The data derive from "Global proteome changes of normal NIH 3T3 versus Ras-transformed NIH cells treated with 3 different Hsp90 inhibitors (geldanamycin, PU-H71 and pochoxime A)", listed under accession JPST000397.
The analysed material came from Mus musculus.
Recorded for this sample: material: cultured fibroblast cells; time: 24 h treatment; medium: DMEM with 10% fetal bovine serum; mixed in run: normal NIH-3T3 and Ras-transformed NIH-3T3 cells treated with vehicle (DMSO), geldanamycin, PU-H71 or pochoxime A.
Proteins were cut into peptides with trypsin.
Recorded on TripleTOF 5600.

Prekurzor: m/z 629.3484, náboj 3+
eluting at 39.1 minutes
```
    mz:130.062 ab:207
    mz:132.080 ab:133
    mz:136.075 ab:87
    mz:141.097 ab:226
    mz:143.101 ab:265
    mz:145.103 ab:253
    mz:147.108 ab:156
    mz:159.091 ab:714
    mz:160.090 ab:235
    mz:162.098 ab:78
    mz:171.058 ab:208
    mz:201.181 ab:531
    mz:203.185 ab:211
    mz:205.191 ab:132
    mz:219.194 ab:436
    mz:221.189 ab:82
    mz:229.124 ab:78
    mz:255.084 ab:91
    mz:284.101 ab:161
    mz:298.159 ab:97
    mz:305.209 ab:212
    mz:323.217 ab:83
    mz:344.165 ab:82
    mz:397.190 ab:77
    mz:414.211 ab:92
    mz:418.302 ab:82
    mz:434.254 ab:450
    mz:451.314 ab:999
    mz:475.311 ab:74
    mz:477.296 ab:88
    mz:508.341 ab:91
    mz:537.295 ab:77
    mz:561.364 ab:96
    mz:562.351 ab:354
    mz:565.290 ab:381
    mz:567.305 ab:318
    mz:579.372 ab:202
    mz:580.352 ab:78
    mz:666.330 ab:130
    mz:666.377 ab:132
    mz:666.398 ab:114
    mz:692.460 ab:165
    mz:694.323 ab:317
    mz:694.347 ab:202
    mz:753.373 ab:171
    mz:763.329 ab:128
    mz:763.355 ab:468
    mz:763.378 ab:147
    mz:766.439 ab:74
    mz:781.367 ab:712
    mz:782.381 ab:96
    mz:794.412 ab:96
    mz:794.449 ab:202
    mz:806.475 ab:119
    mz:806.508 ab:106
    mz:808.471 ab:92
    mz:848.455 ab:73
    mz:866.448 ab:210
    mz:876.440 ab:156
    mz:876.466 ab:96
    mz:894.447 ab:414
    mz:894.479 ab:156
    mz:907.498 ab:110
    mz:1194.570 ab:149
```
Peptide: (itraq8)-EMESIWNLQK(itraq8)
Estimated confidence: 99%
Lower-ranked matches: nothing close
Modified residues: an iTRAQ 8-plex tag on the N-terminus and an iTRAQ 8-plex tag on K10
Molecular formula: C70[13C]14H136N20[15N]2O24S
Explained intensity: 48%
Bonds covered: 9 of 9
Species: Mus musculus
Residues the ladder does not order: none
Annotation:
159.09,W immonium
305.21,tag ion
414.21,int. IWN
434.25,b1
451.31,y1
537.30,a2
561.36,y2-18
562.35,y2-17
565.29,b2
579.37,y2
666.33,a3
692.46,y3
694.35,b3
753.37,a4
763.36,b4-18
781.37,b4
806.51,y4
876.44,b5-18
894.45,b5
1194.57,b7